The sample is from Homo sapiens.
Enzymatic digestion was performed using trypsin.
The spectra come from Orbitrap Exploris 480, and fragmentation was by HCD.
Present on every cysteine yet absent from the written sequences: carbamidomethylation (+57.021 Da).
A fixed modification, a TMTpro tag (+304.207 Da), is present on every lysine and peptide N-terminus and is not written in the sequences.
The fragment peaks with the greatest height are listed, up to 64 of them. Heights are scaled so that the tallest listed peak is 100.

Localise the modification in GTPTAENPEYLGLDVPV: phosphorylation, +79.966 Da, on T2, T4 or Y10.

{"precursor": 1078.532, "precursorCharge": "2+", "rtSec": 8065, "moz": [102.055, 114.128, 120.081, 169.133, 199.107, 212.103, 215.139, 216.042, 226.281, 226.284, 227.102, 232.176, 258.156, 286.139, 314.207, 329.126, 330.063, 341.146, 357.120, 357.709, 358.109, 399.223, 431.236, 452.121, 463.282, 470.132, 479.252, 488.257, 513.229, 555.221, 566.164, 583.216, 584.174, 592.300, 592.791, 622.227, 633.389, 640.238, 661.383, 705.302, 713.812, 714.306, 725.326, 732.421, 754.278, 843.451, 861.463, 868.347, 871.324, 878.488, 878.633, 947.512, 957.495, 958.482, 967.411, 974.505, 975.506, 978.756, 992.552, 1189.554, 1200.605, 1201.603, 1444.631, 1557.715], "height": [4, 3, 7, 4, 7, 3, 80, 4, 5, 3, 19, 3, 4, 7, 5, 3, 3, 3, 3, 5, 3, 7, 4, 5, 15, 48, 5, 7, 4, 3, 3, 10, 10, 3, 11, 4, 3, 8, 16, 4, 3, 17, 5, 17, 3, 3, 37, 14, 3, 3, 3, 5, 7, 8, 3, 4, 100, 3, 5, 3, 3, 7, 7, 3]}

For b5 at 732.421, b6 at 861.463 and b7 at 975.506, Y10 gives a match and placement on T4 gives none. It is Y10, and not T2, that fits b5 at 732.421, b6 at 861.463 and b7 at 975.506. The site is Y10, that is, GTPTAENPEY(ph)LGLDVPV.

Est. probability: 99%
Annotation:
* 215.14 = y2 +PV
* 314.21 = y3 +V
* 463.28 = b2 +GT
* 661.38 = b4 +PT
* 732.42 = b5 +A
* 861.46 = b6 +E
* 975.51 = b7 +N
* 1201.60 = b9 +PE
* 1444.63 = b10 +Y(ph)
* 1557.72 = b11 +L
* 843.45 = b6-H2O
* 957.50 = b7-H2O
* 958.48 = b7-NH3
* 633.39 = a4
* 947.51 = a7
* 199.11 = internal-TP
* 212.10 = internal-NP
* 227.10 = internal-PE
* 286.14 = internal-GLD
* 329.13 = internal-Y(ph)L-CO
* 341.15 = internal-ENP
* 357.12 = internal-Y(ph)L
* 399.22 = internal-LGLD
* 452.12 = internal-PEY(ph)-H2O
* 470.13 = internal-PEY(ph)
* 513.23 = internal-PTAEN
* 583.22 = internal-PEY(ph)L
* 584.17 = internal-NPEY(ph)
* 640.24 = internal-PEY(ph)LG
* 102.06 = immonium E
* 216.04 = immonium Y(ph)